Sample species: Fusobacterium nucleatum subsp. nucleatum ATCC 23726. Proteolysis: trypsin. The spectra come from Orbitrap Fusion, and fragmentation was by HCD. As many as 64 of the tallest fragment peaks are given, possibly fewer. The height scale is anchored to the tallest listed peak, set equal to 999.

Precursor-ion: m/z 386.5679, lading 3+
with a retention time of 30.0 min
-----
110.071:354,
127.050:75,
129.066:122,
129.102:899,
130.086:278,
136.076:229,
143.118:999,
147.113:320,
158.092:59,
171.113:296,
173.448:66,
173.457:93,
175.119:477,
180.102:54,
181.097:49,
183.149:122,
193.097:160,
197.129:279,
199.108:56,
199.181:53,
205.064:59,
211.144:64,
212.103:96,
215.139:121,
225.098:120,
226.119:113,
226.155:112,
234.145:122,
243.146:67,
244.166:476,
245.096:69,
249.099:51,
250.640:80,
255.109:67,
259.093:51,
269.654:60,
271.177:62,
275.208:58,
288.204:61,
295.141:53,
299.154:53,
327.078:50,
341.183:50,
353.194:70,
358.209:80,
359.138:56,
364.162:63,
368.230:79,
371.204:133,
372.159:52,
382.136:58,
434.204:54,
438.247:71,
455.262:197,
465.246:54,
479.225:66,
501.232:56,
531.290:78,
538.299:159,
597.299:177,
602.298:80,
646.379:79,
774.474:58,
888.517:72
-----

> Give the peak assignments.
147.11 → y1 +K
275.21 → y2 +K
646.38 → y5 +EEI
774.47 → y6 +K
888.52 → y7 +N
171.11 → b2 +VA
129.10 → y1-H2O
130.09 → y1-NH3
143.12 → a2
501.23 → internal-NKEE

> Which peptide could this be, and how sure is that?
* VAVNKEEIKK [99%]

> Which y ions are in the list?
y1, y2, y5, y6 and y7.

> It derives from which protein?
MORN repeat protein (HMPREF0397_2086, D5RFV1), residues 102 to 111.